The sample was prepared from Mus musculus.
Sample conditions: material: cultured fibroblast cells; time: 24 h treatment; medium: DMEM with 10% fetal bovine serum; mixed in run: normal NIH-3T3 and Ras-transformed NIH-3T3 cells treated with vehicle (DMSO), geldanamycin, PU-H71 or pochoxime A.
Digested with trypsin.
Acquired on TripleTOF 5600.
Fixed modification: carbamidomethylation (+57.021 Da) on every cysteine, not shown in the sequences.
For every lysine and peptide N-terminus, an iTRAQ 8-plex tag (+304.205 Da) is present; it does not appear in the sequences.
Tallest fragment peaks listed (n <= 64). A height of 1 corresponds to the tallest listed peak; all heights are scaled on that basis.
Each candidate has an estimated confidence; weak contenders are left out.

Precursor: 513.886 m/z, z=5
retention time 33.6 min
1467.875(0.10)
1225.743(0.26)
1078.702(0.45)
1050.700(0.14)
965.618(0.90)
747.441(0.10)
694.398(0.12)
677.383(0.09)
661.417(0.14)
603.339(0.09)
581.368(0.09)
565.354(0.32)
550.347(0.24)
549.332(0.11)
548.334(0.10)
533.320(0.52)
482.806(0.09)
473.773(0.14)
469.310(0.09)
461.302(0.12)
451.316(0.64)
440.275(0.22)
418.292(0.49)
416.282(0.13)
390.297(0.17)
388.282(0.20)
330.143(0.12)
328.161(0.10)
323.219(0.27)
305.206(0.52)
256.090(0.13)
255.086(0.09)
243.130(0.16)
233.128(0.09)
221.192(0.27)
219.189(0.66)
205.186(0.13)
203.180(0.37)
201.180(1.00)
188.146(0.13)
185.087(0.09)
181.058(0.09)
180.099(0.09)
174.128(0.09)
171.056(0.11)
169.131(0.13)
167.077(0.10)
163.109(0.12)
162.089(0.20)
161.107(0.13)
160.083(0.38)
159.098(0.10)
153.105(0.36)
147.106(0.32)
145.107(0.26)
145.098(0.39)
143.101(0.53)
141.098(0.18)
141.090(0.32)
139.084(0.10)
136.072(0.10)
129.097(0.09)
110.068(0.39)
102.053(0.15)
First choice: IDKLM[Oxidation]IEMDGTENK - highly likely, 85%; IDKLMIEM[Oxidation]DGTENK - less likely, 10%
Modifications: oxidation on M5; Formula: C89[13C]21H189N26[15N]3O35S2; Calculated mass: 2564.3958 Da; Intensity explained: 31%; Cleavages seen: 9 of 13
Peak labels for the leading candidate: y1 (451.32); y2 (565.35); y3 (694.40); b1 (418.29); b2 (533.32); b3 (965.62); b4 (1078.70); b5 (1225.74); b7 (1467.88); y2-NH3 (548.33); y3-NH3 (677.38); a1 (390.30); a4 (1050.70); internal DKL (661.42); immonium E (102.05)